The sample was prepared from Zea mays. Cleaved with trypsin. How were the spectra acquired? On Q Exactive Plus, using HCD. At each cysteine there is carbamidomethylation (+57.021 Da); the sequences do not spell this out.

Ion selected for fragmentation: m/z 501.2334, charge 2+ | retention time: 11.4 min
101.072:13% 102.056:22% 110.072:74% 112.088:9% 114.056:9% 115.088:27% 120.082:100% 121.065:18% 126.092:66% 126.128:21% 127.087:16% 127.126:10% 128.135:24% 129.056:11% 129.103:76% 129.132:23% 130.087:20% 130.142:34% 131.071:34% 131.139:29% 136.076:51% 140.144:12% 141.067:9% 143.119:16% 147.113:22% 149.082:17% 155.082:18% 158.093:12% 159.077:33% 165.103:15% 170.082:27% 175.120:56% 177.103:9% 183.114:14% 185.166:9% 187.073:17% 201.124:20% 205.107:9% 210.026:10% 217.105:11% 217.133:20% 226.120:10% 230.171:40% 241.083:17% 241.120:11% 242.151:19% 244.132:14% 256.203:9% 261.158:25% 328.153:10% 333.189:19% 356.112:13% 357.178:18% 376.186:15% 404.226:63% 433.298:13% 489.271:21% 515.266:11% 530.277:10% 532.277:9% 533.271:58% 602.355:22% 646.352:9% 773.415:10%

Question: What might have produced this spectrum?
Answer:
1. (pyro)-QEDLEASAR 99%

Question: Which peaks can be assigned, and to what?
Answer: 101.07 = Q immonium | 102.06 = E immonium | 112.09 = R-NH3 immonium | 158.09 = y1-NH3+ | 175.12 = y1+ | 241.08 = b2+ | 333.19 = y3+ | 356.11 = b3+ | 404.23 = y4+ | 515.27 = y5-H2O+ | 533.27 = y5+ | 646.35 = y6+